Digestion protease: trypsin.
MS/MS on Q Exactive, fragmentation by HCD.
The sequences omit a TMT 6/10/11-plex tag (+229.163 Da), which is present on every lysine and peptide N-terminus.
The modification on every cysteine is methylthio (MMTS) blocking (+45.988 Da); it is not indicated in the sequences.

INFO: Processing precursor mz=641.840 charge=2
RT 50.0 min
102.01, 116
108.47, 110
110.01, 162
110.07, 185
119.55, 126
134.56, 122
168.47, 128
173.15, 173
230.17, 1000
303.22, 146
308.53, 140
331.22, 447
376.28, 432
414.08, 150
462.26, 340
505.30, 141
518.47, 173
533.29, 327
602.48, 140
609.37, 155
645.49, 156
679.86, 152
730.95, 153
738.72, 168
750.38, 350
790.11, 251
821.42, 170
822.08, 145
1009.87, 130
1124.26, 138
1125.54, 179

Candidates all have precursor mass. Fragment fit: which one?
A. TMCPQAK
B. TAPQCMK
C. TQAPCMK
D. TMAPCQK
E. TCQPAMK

D (TMAPCQK). b and y ions matched in the spectrum: 4 for A, 2 for B, 2 for C, 6 for D and 2 for E.

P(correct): 85%
Labelled peaks:
m/z 376.28: y1
m/z 750.38: y4
m/z 821.42: y5
m/z 331.22: b1
m/z 462.26: b2
m/z 533.29: b3
m/z 303.22: a1
m/z 505.30: a3
m/z 230.17: tag ion